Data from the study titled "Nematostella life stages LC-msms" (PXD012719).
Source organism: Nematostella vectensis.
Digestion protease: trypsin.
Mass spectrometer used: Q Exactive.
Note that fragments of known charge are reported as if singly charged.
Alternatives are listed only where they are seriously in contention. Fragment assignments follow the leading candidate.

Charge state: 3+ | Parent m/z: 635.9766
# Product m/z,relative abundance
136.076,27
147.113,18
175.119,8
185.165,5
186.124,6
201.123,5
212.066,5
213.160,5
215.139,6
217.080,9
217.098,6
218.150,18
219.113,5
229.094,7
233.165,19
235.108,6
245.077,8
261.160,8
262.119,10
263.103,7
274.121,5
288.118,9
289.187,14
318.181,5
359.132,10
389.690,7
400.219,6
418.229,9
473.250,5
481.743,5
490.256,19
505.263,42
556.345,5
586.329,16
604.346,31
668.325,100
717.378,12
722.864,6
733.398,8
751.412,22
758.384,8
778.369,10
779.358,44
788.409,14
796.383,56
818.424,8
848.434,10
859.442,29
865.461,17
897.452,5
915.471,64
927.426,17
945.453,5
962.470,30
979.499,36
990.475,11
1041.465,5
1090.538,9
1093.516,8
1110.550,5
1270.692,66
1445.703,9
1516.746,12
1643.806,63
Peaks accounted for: 136.076 = imm Y, 147.113 = y1, 201.123 = y2-NH3, 215.139 = internal TL, 217.080 = internal SE, 218.150 = y2, 229.094 = internal NN, 233.165 = internal LF-CO, 261.160 = internal LF, 262.119 = internal FN, 288.118 = internal SEA, 289.187 = y3, 389.690 = y7-H2O(2+), 400.219 = y4-H2O, 418.229 = y4, 473.250 = b4-H2O, 481.743 = b8-NH3(2+), 490.256 = b8(2+), 505.263 = y5, 586.329 = b5-H2O, 604.346 = b5, 668.325 = y6, 733.398 = b6-H2O, 751.412 = b6, 778.369 = y7-H2O, 779.358 = y7-NH3, 796.383 = y7, 848.434 = b7-NH3, 865.461 = b7, 927.426 = y8, 962.470 = b8-NH3, 979.499 = b8, 1041.465 = y9, 1093.516 = b9-NH3, 1110.550 = b9
Peptide: KFNTLFNNMQYSEAAK 0.99
Monoisotopic mass: 1904.9091 Da; Precursor mass error: -0.6 ppm; Matched intensity: 62%; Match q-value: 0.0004; From protein: Clathrin heavy chain (NEMVEDRAFT_v1g163153, A7RVC0); Taxon: Nematostella vectensis; Precursor neutral mass: 1904.908 Da; Order not shown by the fragments: K1-L5